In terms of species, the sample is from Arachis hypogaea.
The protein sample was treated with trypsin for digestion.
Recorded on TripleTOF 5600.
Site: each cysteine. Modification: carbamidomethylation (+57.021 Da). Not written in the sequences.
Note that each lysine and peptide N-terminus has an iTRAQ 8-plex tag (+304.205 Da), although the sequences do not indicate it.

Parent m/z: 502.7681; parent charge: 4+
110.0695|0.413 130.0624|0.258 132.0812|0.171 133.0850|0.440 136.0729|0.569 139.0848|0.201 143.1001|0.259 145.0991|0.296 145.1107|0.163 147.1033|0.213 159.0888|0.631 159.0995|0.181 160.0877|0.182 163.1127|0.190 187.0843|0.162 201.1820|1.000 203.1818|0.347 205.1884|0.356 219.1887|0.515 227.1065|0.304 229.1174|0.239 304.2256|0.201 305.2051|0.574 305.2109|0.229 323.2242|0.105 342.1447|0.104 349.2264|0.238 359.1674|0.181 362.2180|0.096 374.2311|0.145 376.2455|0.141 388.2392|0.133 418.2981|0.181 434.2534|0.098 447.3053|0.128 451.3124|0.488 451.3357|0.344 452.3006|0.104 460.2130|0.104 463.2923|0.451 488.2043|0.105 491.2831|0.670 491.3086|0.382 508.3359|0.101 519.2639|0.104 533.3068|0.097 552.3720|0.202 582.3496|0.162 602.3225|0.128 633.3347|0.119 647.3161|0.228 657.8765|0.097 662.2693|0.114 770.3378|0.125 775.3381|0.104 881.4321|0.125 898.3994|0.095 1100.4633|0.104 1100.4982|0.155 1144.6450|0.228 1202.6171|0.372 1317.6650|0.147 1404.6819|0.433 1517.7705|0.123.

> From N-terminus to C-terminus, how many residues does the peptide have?
11 residues.

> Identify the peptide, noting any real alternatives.
WISDSRDEYTK (99%)

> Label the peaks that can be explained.
  491.2831 b1
  159.0888 immonium W
  136.0729 immonium Y
  451.3124 y1
  463.2923 a1
  1404.6819 y9
  1202.6171 y7
  305.2109 whole tag
  647.3161 b8^2
  552.3720 y2
  359.1674 int. DSR
  1317.6650 y8
  1517.7705 y10
  488.2043 int. SRDE

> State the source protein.
Succinate dehydrogenase [ubiquinone] iron-sulfur subunit, mitochondrial (Ahy_B06g084911, A0A444YT04), residues 222 to 232; it is shared, with other genes numbering 1.

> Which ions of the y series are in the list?
y1, y2, y7, y8, y9 and y10.

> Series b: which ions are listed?
b1 and b8.

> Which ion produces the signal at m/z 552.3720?
m/z 552.3720 represents y2, namely the last 2 residues (TK), charge 1+.